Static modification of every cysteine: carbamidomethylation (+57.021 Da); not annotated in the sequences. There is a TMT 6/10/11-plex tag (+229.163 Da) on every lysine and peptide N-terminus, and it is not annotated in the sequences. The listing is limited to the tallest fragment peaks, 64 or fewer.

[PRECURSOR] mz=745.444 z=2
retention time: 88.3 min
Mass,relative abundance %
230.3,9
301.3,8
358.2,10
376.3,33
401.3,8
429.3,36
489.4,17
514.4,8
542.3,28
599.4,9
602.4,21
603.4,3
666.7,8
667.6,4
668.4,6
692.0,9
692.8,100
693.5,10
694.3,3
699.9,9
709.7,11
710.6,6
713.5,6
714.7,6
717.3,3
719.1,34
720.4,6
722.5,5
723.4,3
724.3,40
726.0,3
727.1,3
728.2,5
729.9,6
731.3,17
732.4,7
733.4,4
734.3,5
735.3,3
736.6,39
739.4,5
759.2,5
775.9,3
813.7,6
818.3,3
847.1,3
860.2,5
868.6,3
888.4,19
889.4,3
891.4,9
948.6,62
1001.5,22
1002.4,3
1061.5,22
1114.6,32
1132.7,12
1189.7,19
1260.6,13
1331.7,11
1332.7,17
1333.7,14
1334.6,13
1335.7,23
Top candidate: AGAIGCELLK, probability 99%
Modifications: only the fixed ones
Elemental formula: C60[13C]8H118N14[15N]2O18S
Intensity explained: 52%
Bond coverage: 9 of 9
Precursor neutral mass: 1488.873 Da
Peptide ends: one end was not made by the enzyme
Residues the ladder does not order: none
Peak annotations: 948.6 y6, 736.6 prec-H2O^2+, 429.3 b3, 376.3 y1, 1114.6 b9, 542.3 b4, 1001.5 b8, 1061.5 y7, 602.4 y3, 1189.7 y9, 888.4 b7, 489.4 y2, 731.3 y4 or a6, 1132.7 y8, 358.2 b2, 891.4 y5, 599.4 b5, 301.3 b1, 514.4 a4, 401.3 a3, 713.5 y4-H2O, 759.2 b6, 603.4 y3 13C, 1002.4 b8 13C, 889.4 b7 13C

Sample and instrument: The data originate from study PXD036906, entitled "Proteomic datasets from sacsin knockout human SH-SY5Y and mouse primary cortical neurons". Sample origin: Mus musculus. The protease here was trypsin. Fragmentation was carried out by CID. MS2 resolution: low (0.5 m/z tolerance).